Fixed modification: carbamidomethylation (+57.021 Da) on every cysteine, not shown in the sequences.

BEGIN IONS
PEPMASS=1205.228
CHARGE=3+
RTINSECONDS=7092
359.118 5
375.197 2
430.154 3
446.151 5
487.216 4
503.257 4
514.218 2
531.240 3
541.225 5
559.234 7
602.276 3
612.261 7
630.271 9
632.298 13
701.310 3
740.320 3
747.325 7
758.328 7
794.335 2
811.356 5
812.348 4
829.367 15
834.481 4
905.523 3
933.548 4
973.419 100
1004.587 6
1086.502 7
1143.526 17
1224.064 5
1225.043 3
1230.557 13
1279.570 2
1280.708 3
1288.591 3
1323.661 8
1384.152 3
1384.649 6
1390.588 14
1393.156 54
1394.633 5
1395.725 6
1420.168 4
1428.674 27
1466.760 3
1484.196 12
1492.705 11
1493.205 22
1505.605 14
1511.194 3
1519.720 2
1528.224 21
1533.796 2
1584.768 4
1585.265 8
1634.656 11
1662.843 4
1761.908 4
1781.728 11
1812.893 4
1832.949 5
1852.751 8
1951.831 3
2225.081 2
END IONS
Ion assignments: {"y3+": 375.197, "y4+": 503.257, "y5+": 632.298, "y6+": 747.325, "y8+": 973.419, "y8++": 487.216, "y9+": 1086.502, "y10+": 1143.526, "y11+": 1230.557, "y12+": 1390.588, "y13+": 1505.605, "y14+": 1634.656, "y15+": 1781.728, "y16+": 1852.751, "y17+": 1951.831, "y21++": 1224.064, "y24++": 1393.156, "y25++": 1428.674, "y26++": 1492.705, "y27++": 1528.224, "y28++": 1584.768, "b4+": 359.118, "b5+": 446.151, "b6+": 559.234, "b7+": 630.271, "b8+": 758.328, "b9+": 829.367, "b13+": 1323.661, "b15+": 1533.796, "b16+": 1662.843, "b17+": 1761.908, "b18+": 1832.949, "y22-NH3++": 1279.570, "y24-H2O++": 1384.152, "y24-NH3++": 1384.649, "y25-NH3++": 1420.168, "y26-NH3++": 1484.196, "y27-NH3++": 1519.720, "b6-H2O+": 541.225, "b7-H2O+": 612.261, "b8-H2O+": 740.320, "b9-H2O+": 811.356, "b9-NH3+": 812.348, "a6+": 531.240, "a7+": 602.276, "y26++ M+1": 1493.205, "y28++ M+1": 1585.265}
Call: GADDSLAQAPLQRPLEVAFEDCSGLPEDEQEAR
Estimated confidence: 0.99
Modifications: only the fixed ones
Chemical formula: C151H237N43O58S
Monoisotopic mass: 3612.6638 Da
Bonds covered: 23 of 32
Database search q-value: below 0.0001
Source protein: Probable non-ribosomal peptide synthetase (PA2402, Q9I179)
Position in protein: 110-142
Organism: Pseudomonas aeruginosa
Residues the ladder does not order: G1-D4, P10-Q12, P14-L15, P26-E27, E31-R33

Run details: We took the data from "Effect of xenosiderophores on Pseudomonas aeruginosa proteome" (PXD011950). organism=Pseudomonas aeruginosa PAO1. The study asks how Pseudomonas aeruginosa changes its proteome when it senses siderophores made by other microbes (xenosiderophores). PAO1 was grown under iron starvation with or without different xenosiderophores, and cell lysates were analysed by shotgun proteomics in biological triplicates. Conditions of this sample: strain: PAO1; material: cell lysate; medium: iron-starvation medium. Digestion was done with trypsin. The data come from Q Exactive.